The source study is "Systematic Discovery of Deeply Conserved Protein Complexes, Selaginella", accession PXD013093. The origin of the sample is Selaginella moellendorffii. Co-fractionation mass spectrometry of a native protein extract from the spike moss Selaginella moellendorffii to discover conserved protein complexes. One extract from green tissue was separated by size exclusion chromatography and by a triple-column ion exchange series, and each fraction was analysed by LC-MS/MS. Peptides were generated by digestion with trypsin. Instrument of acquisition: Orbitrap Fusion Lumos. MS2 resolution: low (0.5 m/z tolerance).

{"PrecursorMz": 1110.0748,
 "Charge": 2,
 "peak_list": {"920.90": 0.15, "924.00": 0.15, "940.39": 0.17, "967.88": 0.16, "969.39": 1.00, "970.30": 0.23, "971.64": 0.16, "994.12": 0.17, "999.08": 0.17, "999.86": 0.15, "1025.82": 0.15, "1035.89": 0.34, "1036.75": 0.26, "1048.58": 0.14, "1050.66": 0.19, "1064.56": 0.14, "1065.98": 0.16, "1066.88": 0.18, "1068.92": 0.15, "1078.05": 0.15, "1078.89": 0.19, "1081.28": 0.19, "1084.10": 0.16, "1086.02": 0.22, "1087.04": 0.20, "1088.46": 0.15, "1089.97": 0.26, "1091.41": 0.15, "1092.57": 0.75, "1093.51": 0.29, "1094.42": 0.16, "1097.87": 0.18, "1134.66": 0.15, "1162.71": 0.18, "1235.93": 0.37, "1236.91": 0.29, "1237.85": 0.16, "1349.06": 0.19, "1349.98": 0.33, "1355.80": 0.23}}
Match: NGLLTSDAVLTVDSETESIVR (probable)
Modified residues: none; Error: +1.0 ppm; Cleavages seen: 5 of 20; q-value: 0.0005; Source protein: Peroxidase (SELMODRAFT_272010, D8SYY2); Protein's organism: Selaginella moellendorffii
Fragment assignments:
- y8, 920.90
- y9, 1035.89
- y9 isotope, 1036.75
- b11-NH3, 1068.92
- b11, 1086.02
- y11, 1235.93
- y11 isotope, 1236.91
- y12, 1349.06